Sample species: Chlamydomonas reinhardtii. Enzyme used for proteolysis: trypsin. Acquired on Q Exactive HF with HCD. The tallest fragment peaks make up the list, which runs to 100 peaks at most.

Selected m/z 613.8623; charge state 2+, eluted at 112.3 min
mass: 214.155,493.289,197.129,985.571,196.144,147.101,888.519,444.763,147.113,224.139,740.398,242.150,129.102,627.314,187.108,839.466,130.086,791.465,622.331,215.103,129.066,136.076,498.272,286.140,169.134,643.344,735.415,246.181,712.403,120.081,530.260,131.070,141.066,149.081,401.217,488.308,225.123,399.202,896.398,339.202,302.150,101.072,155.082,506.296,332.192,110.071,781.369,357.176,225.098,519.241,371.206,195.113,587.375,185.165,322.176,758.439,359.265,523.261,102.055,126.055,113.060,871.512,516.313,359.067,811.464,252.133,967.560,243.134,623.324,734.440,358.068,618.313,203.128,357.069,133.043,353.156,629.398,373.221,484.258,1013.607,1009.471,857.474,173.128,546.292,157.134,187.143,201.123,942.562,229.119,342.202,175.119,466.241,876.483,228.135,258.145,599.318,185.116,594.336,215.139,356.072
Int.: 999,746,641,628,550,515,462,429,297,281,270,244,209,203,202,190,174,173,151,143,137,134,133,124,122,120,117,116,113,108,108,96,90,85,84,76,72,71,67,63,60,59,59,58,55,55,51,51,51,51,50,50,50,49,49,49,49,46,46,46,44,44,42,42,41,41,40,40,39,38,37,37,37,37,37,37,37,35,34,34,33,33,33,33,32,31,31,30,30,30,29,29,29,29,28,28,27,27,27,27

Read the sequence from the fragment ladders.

Precursor: m/z 613.8623; charge: 2+; neutral mass: 1225.710 Da.

Beginning at water plus a proton (19.018), read the y ions from the C-terminus:
y1 147.113: +128.095 = K
y2 246.181: +99.068 = V
y3 359.265: +113.084 = L/I
y4 488.308: +129.043 = E
y5 587.375: +99.067 = V
y6 734.440: +147.065 = F
y7 791.465: +57.025 = G
y8 888.519: +97.054 = P
y9 985.571: +97.052 = P
From the last y ion to the whole peptide (MH+): 241.15 = a mass that would fit L/I + Q

b ions: N-terminus first, starting mass one proton (1.007):
b2 242.150: +241.143 = a mass that would fit L/I + Q
b3 339.202: +97.052 = P

These singly charged ions give only part of the sequence: [241.143 Da]PPGFVELVK. Each L may be isoleucine.

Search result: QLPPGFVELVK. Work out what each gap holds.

241.143: QL, 241.143 by calculation
Calculated mass 1225.707 Da; observed 1225.710 Da.

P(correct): 0.99
Assigned peaks:
- y1, 147.11
- y2, 246.18
- y3, 359.27
- y4, 488.31
- y5, 587.38
- y6, 734.44
- y7, 791.47
- y8, 888.52
- y8^2+, 444.76
- y9, 985.57
- y9^2+, 493.29
- b2, 242.15
- b3, 339.20
- y1-H2O, 129.10
- y1-NH3, 130.09
- y9-H2O, 967.56
- b2-H2O, 224.14
- b2-NH3, 225.12
- b3-NH3, 322.18
- b6-H2O, 622.33
- b6-NH3, 623.32
- a1, 101.07
- a2, 214.16
- int. PG, 155.08
- int. PP, 195.11
- int. VE-CO, 201.12
- int. EL-CO, 215.14
- int. VE, 229.12
- int. EL, 243.13
- int. PPG, 252.13
- int. PGF, 302.15
- int. VEL, 342.20
- int. PPGF, 399.20
- int. PGFV, 401.22
- int. PPGFV, 498.27
- int. PGFVE, 530.26
- int. PPGFVE, 627.31
- int. PGFVEL, 643.34
- imm(E), 102.06
- imm(F), 120.08
Further peaks fit a co-eluting peptide: DVAALELALNAK (2+), giving b2 215.10, b3 286.14, y3 332.19, b4 357.18, y5 516.31, y6 629.40, y7 758.44, y9 942.56